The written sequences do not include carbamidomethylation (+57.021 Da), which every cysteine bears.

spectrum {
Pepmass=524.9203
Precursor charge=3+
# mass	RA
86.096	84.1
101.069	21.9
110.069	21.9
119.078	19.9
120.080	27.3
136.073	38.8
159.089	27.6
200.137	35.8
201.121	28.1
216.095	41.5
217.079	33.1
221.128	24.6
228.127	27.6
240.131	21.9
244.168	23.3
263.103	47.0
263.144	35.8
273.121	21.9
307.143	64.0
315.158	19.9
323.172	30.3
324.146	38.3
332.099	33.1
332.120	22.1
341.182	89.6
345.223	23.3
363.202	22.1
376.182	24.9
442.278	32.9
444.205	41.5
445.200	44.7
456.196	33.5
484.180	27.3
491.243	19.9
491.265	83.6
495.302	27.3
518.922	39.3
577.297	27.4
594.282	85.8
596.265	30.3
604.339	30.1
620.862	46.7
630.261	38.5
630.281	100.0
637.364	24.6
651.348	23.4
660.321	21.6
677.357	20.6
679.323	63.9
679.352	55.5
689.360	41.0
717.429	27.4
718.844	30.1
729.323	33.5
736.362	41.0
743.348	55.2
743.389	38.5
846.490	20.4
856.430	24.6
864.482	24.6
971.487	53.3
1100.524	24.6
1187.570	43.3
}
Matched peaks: {"307.143": "y2 +CK", "444.205": "y3 +H", "630.281": "y4 +W", "971.487": "y7 +DLI", "1100.524": "y8 +E", "1187.570": "y9 +S", "594.282": "y9^2", "679.323": "y11^2 +GL", "736.362": "y12^2 +N", "491.243": "y12^3", "216.095": "b2 +TN", "273.121": "b3 +G", "518.922": "precursor-18^3", "484.180": "internal WHC", "86.096": "imm(L/I)", "110.069": "imm(H)"}
Candidate: TNGLSEDLIWHCK (near certain)
Mods: only the fixed ones
Elemental formula: C68H105N19O22S
Mass error: -0.7 ppm
Matched intensity: 33%

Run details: Biological source: Homo sapiens. The sample: strain: 414C2 induced pluripotent stem cell line; material: cells. The peptides come from proteins digested with trypsin. The instrument in this experiment was TripleTOF 5600.